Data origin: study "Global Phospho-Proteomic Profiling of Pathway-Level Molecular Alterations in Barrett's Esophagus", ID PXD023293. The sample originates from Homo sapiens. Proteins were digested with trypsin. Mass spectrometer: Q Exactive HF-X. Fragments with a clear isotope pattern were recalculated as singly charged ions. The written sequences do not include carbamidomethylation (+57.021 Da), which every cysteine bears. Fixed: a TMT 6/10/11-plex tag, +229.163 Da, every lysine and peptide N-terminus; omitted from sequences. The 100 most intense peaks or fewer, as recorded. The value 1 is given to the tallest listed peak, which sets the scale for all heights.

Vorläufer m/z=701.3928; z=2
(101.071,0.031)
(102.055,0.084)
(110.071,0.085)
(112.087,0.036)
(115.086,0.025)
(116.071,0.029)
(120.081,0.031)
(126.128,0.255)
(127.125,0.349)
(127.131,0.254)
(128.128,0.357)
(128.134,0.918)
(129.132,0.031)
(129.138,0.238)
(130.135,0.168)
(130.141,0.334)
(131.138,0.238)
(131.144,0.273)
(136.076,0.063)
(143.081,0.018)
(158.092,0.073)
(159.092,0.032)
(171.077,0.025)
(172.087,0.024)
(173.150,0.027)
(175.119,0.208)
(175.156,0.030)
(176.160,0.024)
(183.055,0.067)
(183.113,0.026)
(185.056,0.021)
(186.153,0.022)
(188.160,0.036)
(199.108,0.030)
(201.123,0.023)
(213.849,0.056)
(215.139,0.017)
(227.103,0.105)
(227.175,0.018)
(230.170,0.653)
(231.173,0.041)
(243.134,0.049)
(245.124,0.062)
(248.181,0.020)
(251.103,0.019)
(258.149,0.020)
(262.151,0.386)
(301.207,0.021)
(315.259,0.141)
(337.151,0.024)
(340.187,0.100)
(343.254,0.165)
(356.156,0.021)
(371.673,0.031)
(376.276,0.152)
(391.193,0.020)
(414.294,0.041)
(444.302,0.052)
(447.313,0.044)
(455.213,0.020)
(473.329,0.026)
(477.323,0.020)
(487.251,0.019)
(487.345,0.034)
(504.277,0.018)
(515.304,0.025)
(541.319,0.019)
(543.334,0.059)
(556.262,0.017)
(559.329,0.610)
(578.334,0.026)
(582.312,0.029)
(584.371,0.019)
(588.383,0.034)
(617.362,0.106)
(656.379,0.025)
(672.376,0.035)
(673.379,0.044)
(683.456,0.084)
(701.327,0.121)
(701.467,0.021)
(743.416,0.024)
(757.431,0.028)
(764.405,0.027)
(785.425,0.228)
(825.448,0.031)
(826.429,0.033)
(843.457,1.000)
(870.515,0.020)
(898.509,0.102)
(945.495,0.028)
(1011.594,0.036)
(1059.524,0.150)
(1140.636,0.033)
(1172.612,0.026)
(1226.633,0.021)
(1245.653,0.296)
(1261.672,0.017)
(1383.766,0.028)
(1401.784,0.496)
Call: ITDPEILESR
Probability correct: 99%
PTMs: only the fixed ones
Theoretical neutral mass: 1400.7714 Da
Matched intensity: 80%
Backbone bonds with an ion: 9 of 9
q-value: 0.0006
Protein: 5-oxoprolinase (OPLAH, O14841)
Precursor neutral mass: 1400.771 Da
Residues the ladder does not order: none
Annotation:
102.06 imm. E
112.09 imm. R-NH3
126.13 tag reporter
127.13 tag reporter
127.13 tag reporter
128.13 tag reporter
128.13 tag reporter
129.13 tag reporter
129.14 tag reporter
130.14 tag reporter
130.14 tag reporter
131.14 tag reporter
131.14 tag reporter
158.09 y_1-NH3
175.12 y_1
199.11 internal PE-CO
215.14 internal EI-CO
227.10 internal PE
227.18 internal IL
230.17 intact tag
231.17 intact tag M+1
243.13 internal EI
245.12 y_2-NH3
262.15 y_2
315.26 a_1
340.19 internal PEI
343.25 b_1
391.19 y_3
444.30 b_2
455.21 internal DPEI
487.25 y_4-NH3
504.28 y_4
541.32 b_3-H2O
559.33 b_3
582.31 internal PEILE
617.36 y_5
656.38 b_4
757.43 a_5
785.43 b_5
825.45 y_7-H2O
826.43 y_7-NH3
843.46 y_7
870.52 a_6
898.51 b_6
1011.59 b_7
1059.52 y_9
1140.64 b_8
1401.78 parent